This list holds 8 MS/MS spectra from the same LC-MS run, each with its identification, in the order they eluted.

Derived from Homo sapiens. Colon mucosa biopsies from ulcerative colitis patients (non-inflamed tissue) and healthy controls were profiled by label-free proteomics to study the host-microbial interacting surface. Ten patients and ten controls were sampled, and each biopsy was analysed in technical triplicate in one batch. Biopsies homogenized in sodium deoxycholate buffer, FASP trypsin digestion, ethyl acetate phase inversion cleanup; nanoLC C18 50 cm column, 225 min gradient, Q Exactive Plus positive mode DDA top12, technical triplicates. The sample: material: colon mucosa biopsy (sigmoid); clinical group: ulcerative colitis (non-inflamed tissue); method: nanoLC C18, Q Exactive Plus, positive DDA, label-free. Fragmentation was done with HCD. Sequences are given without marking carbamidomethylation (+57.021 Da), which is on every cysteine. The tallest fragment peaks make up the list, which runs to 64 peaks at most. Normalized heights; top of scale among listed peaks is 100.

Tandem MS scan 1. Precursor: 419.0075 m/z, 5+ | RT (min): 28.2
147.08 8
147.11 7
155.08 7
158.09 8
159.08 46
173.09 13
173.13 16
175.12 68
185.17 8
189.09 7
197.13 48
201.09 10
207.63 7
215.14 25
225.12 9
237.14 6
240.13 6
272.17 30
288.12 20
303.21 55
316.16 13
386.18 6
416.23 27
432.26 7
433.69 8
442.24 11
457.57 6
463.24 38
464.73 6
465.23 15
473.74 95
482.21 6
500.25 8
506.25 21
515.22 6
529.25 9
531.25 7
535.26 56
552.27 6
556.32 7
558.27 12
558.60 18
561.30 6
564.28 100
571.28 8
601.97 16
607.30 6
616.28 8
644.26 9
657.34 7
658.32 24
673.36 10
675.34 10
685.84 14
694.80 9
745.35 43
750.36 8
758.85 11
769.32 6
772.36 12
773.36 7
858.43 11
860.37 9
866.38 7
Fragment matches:
y1 +R 175.12
y2 +K 303.21
y3 +E 432.26
y4 +E 561.30
y5 +N 675.34
y6++ +R 416.23
y7++ +D 473.74
y7+++ 316.16
y8++ +D 531.25
y11+++ +GIR 463.24
y12+++ +E 506.25
y13+++ +S 535.26
y14+++ +S 564.28
y15+++ +L 601.97
b2 +SA 159.08
b3 +E 288.12
y1-NH3 158.09
y3-H2O++ 207.63
y5-H2O 657.34
y5-NH3 658.32
y7-H2O++ 464.73
y7-NH3++ 465.23
y11-NH3++ 685.84
y12-NH3++ 750.36
int AE-CO 173.09
int AE 201.09
int GIRD 442.24
int IRDD 500.25
int DRNE 515.22
Call: SAELSSEGIRDDRNEEKR, probability 99%
Neutral mass: 2090.001 Da

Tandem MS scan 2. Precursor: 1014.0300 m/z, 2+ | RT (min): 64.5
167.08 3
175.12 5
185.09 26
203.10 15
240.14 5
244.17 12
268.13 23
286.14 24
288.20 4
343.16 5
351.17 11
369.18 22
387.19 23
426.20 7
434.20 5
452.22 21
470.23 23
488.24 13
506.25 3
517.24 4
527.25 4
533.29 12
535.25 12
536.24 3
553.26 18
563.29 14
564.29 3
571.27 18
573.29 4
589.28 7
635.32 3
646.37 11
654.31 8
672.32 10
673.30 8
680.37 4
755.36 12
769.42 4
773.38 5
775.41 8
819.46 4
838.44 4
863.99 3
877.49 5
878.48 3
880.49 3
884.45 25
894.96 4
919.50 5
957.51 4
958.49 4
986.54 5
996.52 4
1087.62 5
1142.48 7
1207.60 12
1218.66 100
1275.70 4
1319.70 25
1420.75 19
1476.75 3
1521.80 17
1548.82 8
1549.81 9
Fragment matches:
y2 +PK 244.17
y5 +STT 533.29
y6 +L 646.37
y12 1218.66
y13 +T 1319.70
y14 +T 1420.75
y15 +T 1521.80
b2 +TT 203.10
b5 +TTT 506.25
b2-H2O 185.09
b3-H2O 286.14
b4-H2O 387.19
b5-H2O 488.24
b6-H2O 589.28
b15-H2O 1476.75
Call: TTTTTTTTPTSSTVLSTTPK, probability 90%
Neutral mass: 2026.045 Da

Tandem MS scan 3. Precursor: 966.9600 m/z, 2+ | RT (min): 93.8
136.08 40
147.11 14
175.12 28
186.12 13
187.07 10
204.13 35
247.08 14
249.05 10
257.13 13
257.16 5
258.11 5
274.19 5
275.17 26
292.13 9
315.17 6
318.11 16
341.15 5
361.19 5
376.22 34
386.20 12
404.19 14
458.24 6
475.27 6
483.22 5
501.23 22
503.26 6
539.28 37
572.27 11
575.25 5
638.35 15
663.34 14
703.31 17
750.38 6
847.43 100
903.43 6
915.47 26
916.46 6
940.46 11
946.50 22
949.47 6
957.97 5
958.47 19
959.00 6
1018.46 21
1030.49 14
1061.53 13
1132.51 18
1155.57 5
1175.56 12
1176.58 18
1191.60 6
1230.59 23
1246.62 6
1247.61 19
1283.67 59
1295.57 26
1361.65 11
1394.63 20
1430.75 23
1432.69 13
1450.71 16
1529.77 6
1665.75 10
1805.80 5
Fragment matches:
y1 +K 147.11
y2 +G 204.13
y3 +A 275.17
y4 +T 376.22
y5 +Y 539.28
y6 +V 638.35
y9 +GGY 915.47
y9++ 458.24
y10 +D 1030.49
y12 +SL 1230.59
y13 +M 1361.65
y14 +A 1432.69
b2 +KG 186.12
b3 +E 315.17
b4 +A 386.20
b5 +D 501.23
b6 +A 572.27
b7 +M 703.31
b9 +SL 903.43
b10 +D 1018.46
b12 +GG 1132.51
b13 +Y 1295.57
b14 +V 1394.63
y3-H2O 257.16
b5-H2O 483.22
p-H2O++ 957.97
int GE 187.07
int GEA 258.11
int DAM 318.11
Imm-Y 136.08
Call: KGEADAMSLDGGYVYTAGK, probability 99%
Neutral mass: 1931.905 Da

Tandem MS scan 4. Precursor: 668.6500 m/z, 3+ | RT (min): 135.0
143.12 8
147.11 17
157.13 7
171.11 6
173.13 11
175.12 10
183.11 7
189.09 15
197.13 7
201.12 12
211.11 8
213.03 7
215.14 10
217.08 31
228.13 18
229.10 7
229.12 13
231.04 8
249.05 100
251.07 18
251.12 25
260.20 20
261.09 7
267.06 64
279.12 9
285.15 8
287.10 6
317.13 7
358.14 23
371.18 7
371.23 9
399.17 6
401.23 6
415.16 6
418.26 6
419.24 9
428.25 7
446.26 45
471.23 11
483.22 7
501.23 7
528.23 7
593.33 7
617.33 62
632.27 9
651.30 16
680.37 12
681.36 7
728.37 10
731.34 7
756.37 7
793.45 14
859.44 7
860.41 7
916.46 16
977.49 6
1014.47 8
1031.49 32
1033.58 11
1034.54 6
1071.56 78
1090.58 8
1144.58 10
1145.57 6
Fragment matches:
y1 +K 147.11
y2 +I 260.20
y5 +PME 617.33
y7 +NQ 859.44
y8 +G 916.46
y9 +N[Deamidated] 1031.49
y10 +L 1144.58
b2 +SE 217.08
b5 +VQG 501.23
b6 +M 632.27
b7 +V 731.34
y3-H2O 371.23
y6-NH3 728.37
b5-H2O 483.22
a2 189.09
int VQG 285.15
int N[Deamidated]GN 287.10
int QGM 317.13
int PME 358.14
int N[Deamidated]GNQ 415.16
int PMEI 471.23
Call: SEVQGMVELN[Deamidated]GNQPMEIK, probability 99%
Neutral mass: 2002.928 Da

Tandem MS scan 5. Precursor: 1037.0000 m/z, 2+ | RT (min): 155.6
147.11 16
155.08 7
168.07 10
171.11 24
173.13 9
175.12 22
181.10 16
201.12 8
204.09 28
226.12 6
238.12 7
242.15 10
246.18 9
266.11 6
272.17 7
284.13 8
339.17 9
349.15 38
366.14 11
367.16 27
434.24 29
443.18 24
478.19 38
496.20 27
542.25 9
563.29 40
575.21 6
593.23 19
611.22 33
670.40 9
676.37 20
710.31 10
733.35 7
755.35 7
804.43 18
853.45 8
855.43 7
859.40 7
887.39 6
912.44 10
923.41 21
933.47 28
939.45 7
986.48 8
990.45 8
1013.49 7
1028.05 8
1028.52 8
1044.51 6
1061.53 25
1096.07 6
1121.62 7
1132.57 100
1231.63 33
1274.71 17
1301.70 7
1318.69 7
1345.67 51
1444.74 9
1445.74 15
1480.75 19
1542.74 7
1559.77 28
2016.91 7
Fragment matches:
y1 +K 147.11
y2 +V 246.18
y4 +GM 434.24
y5 +E 563.29
y6 +I 676.37
y7 +Q 804.43
y8 +E 933.47
y9 +Q 1061.53
y10 +A 1132.57
y11 +V 1231.63
y12 +N 1345.67
y13 +V 1444.74
y14 +D 1559.77
b3 +EGP 284.13
y9-NH3 1044.51
y14-NH3 1542.74
b3-H2O 266.11
b4-H2O 367.16
b5-H2O 496.20
b6-H2O 611.22
b9-H2O 923.41
int GP 155.08
int VA 171.11
int QI 242.15
int PTED 443.18
int PTEDV 542.25
y13 isotope 1445.74
Call: EGPTEDVNVAQEQIEGMVK, probability 99%
Neutral mass: 2071.985 Da

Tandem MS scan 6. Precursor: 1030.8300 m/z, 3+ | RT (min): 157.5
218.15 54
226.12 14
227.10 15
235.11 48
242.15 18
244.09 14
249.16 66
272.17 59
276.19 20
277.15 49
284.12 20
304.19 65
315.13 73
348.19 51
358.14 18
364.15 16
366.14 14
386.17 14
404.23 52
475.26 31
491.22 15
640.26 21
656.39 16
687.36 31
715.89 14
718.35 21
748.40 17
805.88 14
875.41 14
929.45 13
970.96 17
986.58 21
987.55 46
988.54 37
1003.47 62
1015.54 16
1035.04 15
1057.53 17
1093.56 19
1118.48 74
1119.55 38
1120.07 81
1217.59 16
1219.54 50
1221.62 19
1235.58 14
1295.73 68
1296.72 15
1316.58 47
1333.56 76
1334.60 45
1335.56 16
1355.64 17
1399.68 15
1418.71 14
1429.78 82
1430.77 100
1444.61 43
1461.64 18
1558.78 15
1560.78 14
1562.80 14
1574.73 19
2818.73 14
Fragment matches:
y2 +AK 218.15
y3 +W 404.23
y4 +A 475.26
y6 +NE 718.35
y9 +GNN 1003.47
y10 +D 1118.48
y11 +T 1219.54
y12 +N 1333.56
y13 +Q 1461.64
y14 +L 1574.73
b3 +AEN 315.13
b4 +A 386.17
b12 1217.59
y13-NH3 1444.61
b7-NH3 640.26
b14-H2O 1399.68
b24-NH3++ 1235.58
int AGD 244.09
int NNE 358.14
Call: AENAGDVAFVKDVTVLQNTDGNNNEAWAK, probability 90%
Neutral mass: 3089.468 Da

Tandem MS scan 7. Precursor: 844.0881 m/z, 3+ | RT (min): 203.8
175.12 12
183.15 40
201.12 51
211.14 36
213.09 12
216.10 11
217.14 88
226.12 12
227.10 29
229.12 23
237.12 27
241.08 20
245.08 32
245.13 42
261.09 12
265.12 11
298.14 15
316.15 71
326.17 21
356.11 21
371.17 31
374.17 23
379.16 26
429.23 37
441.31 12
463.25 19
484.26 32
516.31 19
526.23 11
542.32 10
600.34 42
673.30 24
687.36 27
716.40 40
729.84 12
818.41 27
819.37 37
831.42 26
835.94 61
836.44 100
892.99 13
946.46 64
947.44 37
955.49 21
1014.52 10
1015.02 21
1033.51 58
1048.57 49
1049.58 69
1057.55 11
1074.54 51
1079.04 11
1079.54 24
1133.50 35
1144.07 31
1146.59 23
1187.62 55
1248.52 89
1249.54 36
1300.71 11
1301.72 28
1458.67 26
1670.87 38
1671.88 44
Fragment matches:
y4 516.31
y6 +AE 716.40
y7 +D 831.42
y8 +D 946.46
y9 +K 1074.54
y10 +I 1187.62
y11 +I 1300.71
y14 +PSW 1670.87
y14++ 835.94
y17++ +DEL 1014.52
y18++ +E 1079.04
b2 +LM 245.13
b3 +E 374.17
a2 217.14
int PSW 371.17
int LPSW 484.26
y14++ isotope 836.44
y17++ isotope 1015.02
y18++ isotope 1079.54
y14 isotope 1671.88
Call: LMEEDELPSWIIKDDAEVERL, probability 99%
Neutral mass: 2529.242 Da

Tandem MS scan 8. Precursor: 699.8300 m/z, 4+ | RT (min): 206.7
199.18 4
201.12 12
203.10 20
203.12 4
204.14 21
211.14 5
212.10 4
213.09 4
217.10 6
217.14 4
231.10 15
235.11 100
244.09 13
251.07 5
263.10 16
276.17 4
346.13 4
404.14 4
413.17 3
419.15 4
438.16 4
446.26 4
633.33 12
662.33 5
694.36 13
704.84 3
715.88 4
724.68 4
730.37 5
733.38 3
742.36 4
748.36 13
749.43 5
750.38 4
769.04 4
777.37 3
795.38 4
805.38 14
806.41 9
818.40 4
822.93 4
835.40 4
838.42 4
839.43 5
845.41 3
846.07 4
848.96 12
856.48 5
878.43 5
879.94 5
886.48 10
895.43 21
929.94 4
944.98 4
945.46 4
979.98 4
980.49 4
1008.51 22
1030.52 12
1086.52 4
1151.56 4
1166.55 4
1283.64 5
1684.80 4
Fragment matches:
y2 +GK 204.14
y6 633.33
y7 +D 748.36
y8 +F 895.43
y9 +L 1008.51
y11 +FQ 1283.64
y13++ +EA 742.36
y14++ +K 806.41
y15++ +F 879.94
y17++ +AE 979.98
y18++ +T 1030.52
b2 +DF 263.10
a2 235.11
int TE-CO 203.10
int TE-H2O 213.09
int TE 231.10
int DQ 244.09
int FK 276.17
Call: DFTEDQTAEFKEAFQLFDRTGDGK as its M+1 isotope, probability 90%
Neutral mass: 2795.291 Da (M+1 peak)